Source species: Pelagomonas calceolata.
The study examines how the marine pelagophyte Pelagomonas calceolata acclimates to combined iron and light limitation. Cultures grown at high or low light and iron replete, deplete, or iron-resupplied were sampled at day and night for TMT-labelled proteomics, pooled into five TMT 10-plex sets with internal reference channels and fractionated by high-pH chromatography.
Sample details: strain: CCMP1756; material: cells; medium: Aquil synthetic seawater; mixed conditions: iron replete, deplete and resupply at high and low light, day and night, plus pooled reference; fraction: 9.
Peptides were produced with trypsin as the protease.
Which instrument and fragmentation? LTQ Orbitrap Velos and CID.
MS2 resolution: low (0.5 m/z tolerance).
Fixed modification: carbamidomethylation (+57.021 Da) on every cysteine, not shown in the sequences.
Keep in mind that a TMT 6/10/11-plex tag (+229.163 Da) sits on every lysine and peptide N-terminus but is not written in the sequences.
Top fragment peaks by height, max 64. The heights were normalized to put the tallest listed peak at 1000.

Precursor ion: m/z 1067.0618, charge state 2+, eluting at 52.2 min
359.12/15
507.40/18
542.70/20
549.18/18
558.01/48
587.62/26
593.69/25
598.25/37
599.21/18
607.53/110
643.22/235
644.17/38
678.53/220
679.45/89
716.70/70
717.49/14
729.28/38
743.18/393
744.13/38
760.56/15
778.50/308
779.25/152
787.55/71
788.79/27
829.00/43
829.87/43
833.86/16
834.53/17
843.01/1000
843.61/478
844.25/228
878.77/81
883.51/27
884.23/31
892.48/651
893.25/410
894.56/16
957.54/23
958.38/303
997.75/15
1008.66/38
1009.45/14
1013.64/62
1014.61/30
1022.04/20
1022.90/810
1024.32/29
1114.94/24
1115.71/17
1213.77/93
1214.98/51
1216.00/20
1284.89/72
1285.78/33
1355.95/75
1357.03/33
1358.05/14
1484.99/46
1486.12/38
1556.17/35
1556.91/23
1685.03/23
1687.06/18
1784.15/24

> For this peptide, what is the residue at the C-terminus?
Residue: alanine (A).

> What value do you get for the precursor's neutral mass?
The expression (m/z − 1.00728) × 2 evaluates to 2132.109 Da.

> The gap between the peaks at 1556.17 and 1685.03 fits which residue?
The interval measures 128.86 and matches glutamate (E), residue mass 129.04.

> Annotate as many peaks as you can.
y7 778.50, b1 587.62, b2 716.70, b3 787.55, b5 1013.64, b6 1114.94, b7 1213.77, b8 1284.89, b8++ 643.22, b9 1355.95, b9++ 678.53, b10 1484.99, b10++ 743.18, b11 1556.17, b12 1685.03, b12++ 843.01, b13 1784.15, b13++ 892.48, b14++ 958.38, b15++ 1022.90, b5 isotope 1014.61, b8 isotope 1285.78, b9 isotope 1357.03, b10 isotope 1486.12

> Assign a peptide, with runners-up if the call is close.
KEAPETVAAEAEVMEA
Est. probability: 99%

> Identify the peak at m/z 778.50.
The peak at m/z 778.50 is assigned to y7, which represents the last 7 residues (EAEVMEA), charge 1+.